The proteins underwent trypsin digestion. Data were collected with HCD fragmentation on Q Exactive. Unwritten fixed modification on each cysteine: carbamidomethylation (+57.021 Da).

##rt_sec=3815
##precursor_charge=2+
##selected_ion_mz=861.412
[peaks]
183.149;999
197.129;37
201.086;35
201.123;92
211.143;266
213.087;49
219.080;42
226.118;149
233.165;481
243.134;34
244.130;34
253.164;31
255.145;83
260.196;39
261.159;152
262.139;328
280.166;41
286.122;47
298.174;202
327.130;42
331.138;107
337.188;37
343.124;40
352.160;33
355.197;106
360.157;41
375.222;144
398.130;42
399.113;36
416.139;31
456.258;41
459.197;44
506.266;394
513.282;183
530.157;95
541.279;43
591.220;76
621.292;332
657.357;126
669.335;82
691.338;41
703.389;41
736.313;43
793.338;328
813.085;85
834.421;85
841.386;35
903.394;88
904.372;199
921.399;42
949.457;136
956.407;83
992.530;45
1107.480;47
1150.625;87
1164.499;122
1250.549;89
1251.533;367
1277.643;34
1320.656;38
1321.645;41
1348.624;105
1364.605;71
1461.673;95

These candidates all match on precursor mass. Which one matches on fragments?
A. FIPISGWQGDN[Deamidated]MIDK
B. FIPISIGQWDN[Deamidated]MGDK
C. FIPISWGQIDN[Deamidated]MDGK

A, peptide FIPISGWQGDN[Deamidated]MIDK. Matched b and y ions: 13 for A, 6 for B and 7 for C.

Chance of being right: 99%
Assigned peaks:
- y2, 262.14
- y3, 375.22
- y4, 506.27
- y5, 621.29
- y6, 736.31
- y7, 793.34
- y8, 921.40
- y9, 1107.48
- y10, 1164.50
- y11, 1251.53
- y12, 1364.61
- y13, 1461.67
- b2, 261.16
- y2-H2O, 244.13
- y8-H2O, 903.39
- y8-NH3, 904.37
- a2, 233.17
- internal IP-CO, 183.15
- internal IS, 201.12
- internal IP, 211.14
- internal PIS-H2O, 280.17
- internal PIS, 298.17
- internal SGW, 331.14
- internal PISG, 355.20
- internal N[Deamidated]MI, 360.16
- internal QGDN[Deamidated], 416.14
- internal SGWQ, 459.20
- internal PISGW, 541.28
- internal PISGWQ, 669.34